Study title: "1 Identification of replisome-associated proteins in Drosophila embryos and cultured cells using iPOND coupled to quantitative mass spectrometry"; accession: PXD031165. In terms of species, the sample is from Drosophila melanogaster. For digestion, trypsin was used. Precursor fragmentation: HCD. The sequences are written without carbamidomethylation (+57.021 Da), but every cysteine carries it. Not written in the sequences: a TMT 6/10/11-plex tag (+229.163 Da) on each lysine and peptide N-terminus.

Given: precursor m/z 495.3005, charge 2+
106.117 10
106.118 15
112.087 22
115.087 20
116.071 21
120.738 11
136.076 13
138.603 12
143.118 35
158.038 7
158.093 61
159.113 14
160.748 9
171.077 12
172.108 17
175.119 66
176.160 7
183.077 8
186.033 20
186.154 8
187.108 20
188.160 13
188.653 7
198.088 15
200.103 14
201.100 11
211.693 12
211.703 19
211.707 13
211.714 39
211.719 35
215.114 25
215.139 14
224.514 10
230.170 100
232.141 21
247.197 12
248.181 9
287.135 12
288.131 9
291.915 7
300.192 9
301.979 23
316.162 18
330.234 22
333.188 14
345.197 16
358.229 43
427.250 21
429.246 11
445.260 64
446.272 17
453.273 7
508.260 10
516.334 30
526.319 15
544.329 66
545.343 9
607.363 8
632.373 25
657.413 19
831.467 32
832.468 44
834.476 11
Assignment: QSVLTGR (prob. 99%)
Calculated monoisotopic mass: 988.5868 Da
Share of listed intensity explained: 54%
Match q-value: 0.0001
Residues the ladder does not order: none
Peaks accounted for: 112.087: imm. R-NH3, 158.093: y1-NH3, 159.113: internal-SV-CO, 175.119: y1, 187.108: internal-SV, 215.114: y2-NH3, 215.139: internal-LT, 230.170: cleaved tag, 232.141: y2, 300.192: internal-SVL, 316.162: y3-NH3, 330.234: a1, 333.188: y3, 358.229: b1, 427.250: b2-H2O, 429.246: y4-NH3, 445.260: b2, 446.272: y4, 516.334: a3, 526.319: b3-H2O, 544.329: b3, 545.343: y5, 632.373: y6, 657.413: b4